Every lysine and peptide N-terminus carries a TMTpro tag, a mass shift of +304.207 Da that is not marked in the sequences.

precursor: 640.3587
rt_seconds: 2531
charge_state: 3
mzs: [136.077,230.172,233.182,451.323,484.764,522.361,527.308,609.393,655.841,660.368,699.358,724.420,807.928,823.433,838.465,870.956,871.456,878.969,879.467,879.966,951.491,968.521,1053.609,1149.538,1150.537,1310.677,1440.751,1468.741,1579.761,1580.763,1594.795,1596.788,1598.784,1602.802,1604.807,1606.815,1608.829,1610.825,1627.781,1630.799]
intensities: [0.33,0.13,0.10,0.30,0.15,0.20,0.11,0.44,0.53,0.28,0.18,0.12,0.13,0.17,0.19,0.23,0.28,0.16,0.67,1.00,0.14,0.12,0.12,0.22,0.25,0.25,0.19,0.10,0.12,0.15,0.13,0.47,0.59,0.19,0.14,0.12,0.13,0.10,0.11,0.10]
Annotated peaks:
  451.323 y_1 +K
  522.361 y_2 +A
  609.393 y_3 +S
  724.420 y_4 +D
  838.465 y_5 +N
  968.521 b_5
  484.764 b_5^2+
  1310.677 b_8 +LND
  655.841 b_8^2+
  699.358 b_9^2+ +S
  1468.741 b_10 +A
  660.368 b_3-NH3
  823.433 b_4-NH3
  951.491 b_5-NH3
  1440.751 a_10
  136.077 immonium Y
Hits:
1. SREYQLNDSAK, high
Elemental formula: C70[13C]14H137N19[15N]4O27
Monoisotopic mass: 1918.0405 Da
Explained intensity: 39%
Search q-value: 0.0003
Protein match: Guanine nucleotide-binding protein G(o) subunit alpha (Gnao1, P18872)
Location: 144-154
Protein's organism: Mus musculus
Precursor neutral mass: 1918.054 Da

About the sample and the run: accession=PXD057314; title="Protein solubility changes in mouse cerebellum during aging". Derived from Mus musculus. Sample details: run type: fraction series; material: cerebellum; fraction: 64. Proteolysis was carried out with trypsin. The measurements used Orbitrap Exploris 480 as the mass spectrometer and HCD for fragmentation.